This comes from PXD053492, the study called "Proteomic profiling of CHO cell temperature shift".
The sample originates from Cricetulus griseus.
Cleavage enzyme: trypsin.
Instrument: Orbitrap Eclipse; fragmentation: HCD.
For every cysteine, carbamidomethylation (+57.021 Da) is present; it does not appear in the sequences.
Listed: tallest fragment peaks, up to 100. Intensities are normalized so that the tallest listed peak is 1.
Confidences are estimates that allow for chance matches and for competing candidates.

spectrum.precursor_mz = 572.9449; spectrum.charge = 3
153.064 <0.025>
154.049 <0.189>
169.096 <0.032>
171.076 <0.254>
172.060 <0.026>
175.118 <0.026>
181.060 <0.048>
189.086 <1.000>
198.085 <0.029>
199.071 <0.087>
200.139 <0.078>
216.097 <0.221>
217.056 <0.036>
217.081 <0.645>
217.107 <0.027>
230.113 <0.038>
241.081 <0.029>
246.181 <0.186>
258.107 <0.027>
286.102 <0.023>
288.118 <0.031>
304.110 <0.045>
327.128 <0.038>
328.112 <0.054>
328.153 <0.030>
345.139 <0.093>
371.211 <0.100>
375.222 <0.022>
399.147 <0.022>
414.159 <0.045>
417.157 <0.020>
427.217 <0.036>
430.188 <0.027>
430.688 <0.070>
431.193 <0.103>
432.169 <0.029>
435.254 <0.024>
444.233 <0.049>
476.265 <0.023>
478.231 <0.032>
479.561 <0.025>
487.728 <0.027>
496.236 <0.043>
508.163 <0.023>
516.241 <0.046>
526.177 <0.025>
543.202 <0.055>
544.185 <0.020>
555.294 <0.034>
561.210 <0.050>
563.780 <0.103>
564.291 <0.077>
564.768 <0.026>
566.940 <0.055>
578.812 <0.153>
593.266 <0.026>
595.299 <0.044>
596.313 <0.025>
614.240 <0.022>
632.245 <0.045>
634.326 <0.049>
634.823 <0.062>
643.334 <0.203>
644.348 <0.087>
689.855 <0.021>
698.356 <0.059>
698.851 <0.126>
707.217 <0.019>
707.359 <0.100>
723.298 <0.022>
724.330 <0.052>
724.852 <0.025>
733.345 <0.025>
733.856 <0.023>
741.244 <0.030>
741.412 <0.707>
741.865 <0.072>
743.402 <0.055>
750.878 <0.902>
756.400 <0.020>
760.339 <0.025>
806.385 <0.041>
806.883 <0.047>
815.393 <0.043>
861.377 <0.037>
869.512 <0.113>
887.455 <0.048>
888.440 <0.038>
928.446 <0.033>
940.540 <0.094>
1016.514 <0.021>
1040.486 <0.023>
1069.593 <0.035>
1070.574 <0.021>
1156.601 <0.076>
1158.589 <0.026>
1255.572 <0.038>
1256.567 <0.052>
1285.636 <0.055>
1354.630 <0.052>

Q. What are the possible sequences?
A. SESQESEAKPAPTEVK
Probability: 99%

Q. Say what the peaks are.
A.
internal-PA: 169.096
a(2): 189.086
internal-SQ-H2O: 198.085
b(2)-H2O: 199.071
internal-AK: 200.139
internal-SQ: 216.097
b(2): 217.081
internal-QE-CO: 230.113
y(2): 246.181
internal-QE: 258.107
b(3)-H2O: 286.102
internal-SEA: 288.118
b(3): 304.110
internal-ESQ-H2O: 327.128
internal-ESQ: 345.139
y(7) 2+: 371.211
y(3): 375.222
b(4)-H2O: 414.159
internal-ESEA: 417.157
internal-PTEV: 427.217
b(4): 432.169
y(8) 2+: 435.254
y(4): 476.265
internal-PAPTE: 496.236
b(5)-H2O: 543.202
b(5)-NH3: 544.185
b(5): 561.210
p-H2O 3+: 566.940
y(11) 2+: 578.812
y(12)-H2O 2+: 634.326
y(12)-NH3 2+: 634.823
y(12) 2+: 643.334
y(13)-H2O 2+: 698.356
y(13)-NH3 2+: 698.851
y(13) 2+: 707.359
y(7): 741.412
y(14)-H2O 2+: 741.865
y(14) 2+: 750.878
y(15)-H2O 2+: 806.385
y(15)-NH3 2+: 806.883
y(15) 2+: 815.393
y(8): 869.512
y(9): 940.540
y(10): 1069.593
y(11): 1156.601

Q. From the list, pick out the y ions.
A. y2, y3, y4, y7, y8, y9, y10, y11, y12, y13, y14 and y15.